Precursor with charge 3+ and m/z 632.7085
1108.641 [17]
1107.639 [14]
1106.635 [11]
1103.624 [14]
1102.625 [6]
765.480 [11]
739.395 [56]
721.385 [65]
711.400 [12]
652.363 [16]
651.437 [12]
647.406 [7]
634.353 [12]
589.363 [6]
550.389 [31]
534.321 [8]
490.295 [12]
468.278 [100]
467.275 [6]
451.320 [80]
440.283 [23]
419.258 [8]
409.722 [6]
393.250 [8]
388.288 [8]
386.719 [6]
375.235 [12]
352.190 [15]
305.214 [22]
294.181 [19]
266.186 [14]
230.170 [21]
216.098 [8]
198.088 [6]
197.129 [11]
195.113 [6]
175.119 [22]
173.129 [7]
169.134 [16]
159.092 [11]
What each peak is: 468.278: b1+, 451.320: y1+, 721.385: b4-H2O+, 739.395: b4+, 550.389: y2+, 440.283: a1+, 305.214: cleaved tag, 294.181: internal PPV, 169.134: internal PV-CO, 652.363: b3+, 711.400: a4+, 651.437: y3+, 634.353: b3-H2O+, 765.480: y4+, 197.129: internal PV, 393.250: internal PPVV, 216.098: internal NT, 195.113: internal PP, 198.088: internal NT-H2O
Candidate peptides:
* [TMTpro]-YPSSPPVVNTVK[TMTpro] - 0.99
Modifications: a TMTpro tag on the N-terminus and a TMTpro tag on K12
Molecular formula: C75[13C]14H144N16[15N]4O24
Mass error: +1.2 ppm
Matched intensity: 69%
Measured neutral mass: 1895.104 Da
Specificity: one end was not made by the enzyme

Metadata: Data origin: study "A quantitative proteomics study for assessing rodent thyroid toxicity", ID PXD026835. Sample source (organism): Rattus norvegicus. Recorded for this sample: strain: Wistar (RjHan:WI), male; material: liver; fraction: 1. The proteins had been digested by trypsin. The instrument in this experiment was Q Exactive HF; ions were fragmented by HCD.